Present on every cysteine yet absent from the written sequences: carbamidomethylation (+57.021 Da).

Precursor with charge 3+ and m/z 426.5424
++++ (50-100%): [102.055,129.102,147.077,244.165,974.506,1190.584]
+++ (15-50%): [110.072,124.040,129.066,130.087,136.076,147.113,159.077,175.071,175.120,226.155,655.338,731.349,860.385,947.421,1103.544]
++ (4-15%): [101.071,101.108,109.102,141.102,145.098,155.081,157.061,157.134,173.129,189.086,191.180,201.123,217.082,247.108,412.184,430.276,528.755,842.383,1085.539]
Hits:
* SSEYRPGQEPK (0.99)
Formula: C54H84N16O20
Theoretical neutral mass: 1276.6048 Da
Precursor mass error: +0.5 ppm
Protein match: Dynein heavy chain, putative (Tb03.27F10.490, Q57WX6)
Protein positions: 4509-4519
Precursor neutral mass: 1276.605 Da
Peak annotations: 129.102 is y1-H2O, 974.506 is y8, 244.165 is y2, 1190.584 is y10, 102.055 is immonium E, 147.077 is a2, 147.113 is y1, 1103.544 is y9, 136.076 is immonium Y, 175.071 is b2, 226.155 is y2-H2O, 130.087 is y1-NH3, 655.338 is y6, 101.071 is immonium Q, 1085.539 is y9-H2O, 217.082 is internal SE, 101.108 is immonium K, 189.086 is internal SE-CO, 155.081 is internal PG, 157.061 is b2-H2O, 412.184 is internal PGQE

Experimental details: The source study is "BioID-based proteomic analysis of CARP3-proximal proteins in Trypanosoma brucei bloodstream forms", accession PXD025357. Organism: Trypanosoma brucei. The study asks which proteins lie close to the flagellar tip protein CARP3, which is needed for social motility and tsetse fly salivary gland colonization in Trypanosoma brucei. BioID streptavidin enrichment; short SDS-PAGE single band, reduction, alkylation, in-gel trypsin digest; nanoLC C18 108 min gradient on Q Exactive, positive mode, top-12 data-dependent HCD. Experimental condition: material: cells; time: bloodstream form. Proteolytic enzyme: trypsin. The spectra were recorded on Q Exactive. Multiply charged fragments may be listed at their singly charged m/z, since the data were charge-deconvoluted.